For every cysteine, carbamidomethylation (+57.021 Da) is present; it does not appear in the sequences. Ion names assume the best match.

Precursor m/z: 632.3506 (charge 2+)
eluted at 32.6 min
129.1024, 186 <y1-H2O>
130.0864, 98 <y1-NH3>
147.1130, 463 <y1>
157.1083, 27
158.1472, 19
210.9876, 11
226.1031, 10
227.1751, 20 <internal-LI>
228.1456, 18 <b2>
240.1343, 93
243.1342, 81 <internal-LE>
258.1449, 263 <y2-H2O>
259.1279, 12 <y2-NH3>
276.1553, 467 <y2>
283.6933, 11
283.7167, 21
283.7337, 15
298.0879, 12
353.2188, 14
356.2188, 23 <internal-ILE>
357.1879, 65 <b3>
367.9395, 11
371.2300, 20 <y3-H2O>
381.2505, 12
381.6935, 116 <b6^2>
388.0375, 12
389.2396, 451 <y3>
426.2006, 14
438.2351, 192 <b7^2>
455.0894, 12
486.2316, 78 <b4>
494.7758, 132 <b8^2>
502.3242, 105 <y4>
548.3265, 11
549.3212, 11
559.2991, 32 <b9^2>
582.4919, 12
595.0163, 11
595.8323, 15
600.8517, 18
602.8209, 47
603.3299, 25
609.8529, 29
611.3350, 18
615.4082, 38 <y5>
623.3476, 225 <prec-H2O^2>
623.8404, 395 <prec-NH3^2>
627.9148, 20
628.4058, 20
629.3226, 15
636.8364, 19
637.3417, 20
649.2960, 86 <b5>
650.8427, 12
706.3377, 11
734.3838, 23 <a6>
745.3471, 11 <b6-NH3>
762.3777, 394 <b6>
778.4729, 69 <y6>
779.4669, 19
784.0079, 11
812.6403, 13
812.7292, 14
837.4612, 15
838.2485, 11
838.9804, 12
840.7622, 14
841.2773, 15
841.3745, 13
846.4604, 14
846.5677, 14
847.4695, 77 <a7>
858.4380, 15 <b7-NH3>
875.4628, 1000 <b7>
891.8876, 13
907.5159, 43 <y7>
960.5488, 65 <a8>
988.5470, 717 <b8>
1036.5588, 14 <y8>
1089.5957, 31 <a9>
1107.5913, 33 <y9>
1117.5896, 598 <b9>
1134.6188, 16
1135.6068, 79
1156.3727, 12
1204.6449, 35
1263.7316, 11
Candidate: RAEEYLILEK, 99%
Modified residues: none
Precursor error: -0.3 ppm
Explained intensity: 88%
Order not shown by the fragments: none

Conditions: Fragmentation | HCD. The peptides are synthetic standards.